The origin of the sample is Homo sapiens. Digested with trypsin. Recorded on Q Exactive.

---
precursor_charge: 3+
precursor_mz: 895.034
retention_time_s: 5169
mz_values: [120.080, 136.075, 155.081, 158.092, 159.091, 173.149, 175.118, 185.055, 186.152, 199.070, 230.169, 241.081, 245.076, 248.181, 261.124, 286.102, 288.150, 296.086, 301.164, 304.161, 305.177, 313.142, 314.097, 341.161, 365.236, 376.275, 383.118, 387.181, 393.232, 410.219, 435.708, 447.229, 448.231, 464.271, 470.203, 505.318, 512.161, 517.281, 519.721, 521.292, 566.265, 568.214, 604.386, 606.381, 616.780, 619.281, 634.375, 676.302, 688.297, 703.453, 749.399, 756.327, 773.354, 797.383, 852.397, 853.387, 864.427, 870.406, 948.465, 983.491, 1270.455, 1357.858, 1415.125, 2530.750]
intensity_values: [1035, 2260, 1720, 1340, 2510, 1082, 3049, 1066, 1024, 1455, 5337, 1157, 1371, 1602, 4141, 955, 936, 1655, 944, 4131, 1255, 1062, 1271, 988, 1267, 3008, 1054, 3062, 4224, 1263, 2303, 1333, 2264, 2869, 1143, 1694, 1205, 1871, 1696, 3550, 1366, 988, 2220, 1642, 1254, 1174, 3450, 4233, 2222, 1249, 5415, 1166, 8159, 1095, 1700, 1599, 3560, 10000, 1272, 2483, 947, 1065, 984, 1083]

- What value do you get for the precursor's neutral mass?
  (m/z − 1.00728) × 3 = 2682.080 Da.

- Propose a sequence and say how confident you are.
  (tmt)-YAGLDDT(ph)DS(ph)EDELPPGWEER
Conf.: 0.90

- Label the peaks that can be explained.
  175.118 is y1, 304.161 is y2, 619.281 is y4, 676.302 is y5, 773.354 is y6, 387.181 is y6++, 870.406 is y7, 435.708 is y7++, 983.491 is y8, 393.232 is b1, 464.271 is b2, 521.292 is b3, 634.375 is b4, 749.399 is b5, 864.427 is b6, 158.092 is y1-NH3, 756.327 is y6-NH3, 852.397 is y7-H2O, 853.387 is y7-NH3, 365.236 is a1, 606.381 is a4, 155.081 is internal PG, 245.076 is internal ED, 341.161 is internal PGW, 470.203 is internal PGWE, 136.075 is Imm-Y, 159.091 is Imm-W, 230.169 is tag ion

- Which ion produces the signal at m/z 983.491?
  Ion y8 is the peak at m/z 983.491: the last 8 residues (LPPGWEER), charge 1+.

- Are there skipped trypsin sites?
  Missed cleavages: none.